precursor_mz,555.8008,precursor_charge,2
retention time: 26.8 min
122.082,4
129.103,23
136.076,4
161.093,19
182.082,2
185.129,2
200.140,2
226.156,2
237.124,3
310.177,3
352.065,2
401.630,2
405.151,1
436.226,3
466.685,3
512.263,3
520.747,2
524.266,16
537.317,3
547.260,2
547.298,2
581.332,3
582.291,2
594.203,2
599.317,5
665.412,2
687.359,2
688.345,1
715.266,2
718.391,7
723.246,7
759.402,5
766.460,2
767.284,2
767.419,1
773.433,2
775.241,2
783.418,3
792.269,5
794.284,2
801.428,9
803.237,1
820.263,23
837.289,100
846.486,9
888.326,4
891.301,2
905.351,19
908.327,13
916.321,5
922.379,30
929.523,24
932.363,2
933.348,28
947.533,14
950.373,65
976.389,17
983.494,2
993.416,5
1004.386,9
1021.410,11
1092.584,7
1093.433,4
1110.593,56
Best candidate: YTKHGTLKY - 90%
Molecular formula: C52H79N13O14
Calculated monoisotopic mass: 1109.5869 Da
Matched intensity: 23%
Bond coverage: 7 of 8
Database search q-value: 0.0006
Observed mass: 1109.587 Da
Residues the ladder does not order: G5-T6
Fragment annotation: 136.076 (immonium Y); 182.082 (y1); 237.124 (a2); 310.177 (y2); 512.263 (b4-H2O); 581.332 (y5); 688.345 (b6); 718.391 (y6); 773.433 (a7); 783.418 (b7-H2O); 801.428 (b7); 846.486 (y7); 929.523 (b8); 947.533 (y8); 1110.593 (p)

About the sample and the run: The sample under study is from Homo sapiens. Immunopeptidomics of HLA class I peptides from HCT116 colon cancer cells treated with the PRMT5 inhibitor T1-44 or DMSO vehicle. The aim is to find retained-intron-derived peptides presented on MHC class I after PRMT5 inhibition. Sample details: strain: HCT116; material: colon cancer cells. Take into account that no protease digestion was applied to these peptides. The mass spectrometer used for acquisition was Orbitrap Fusion Lumos.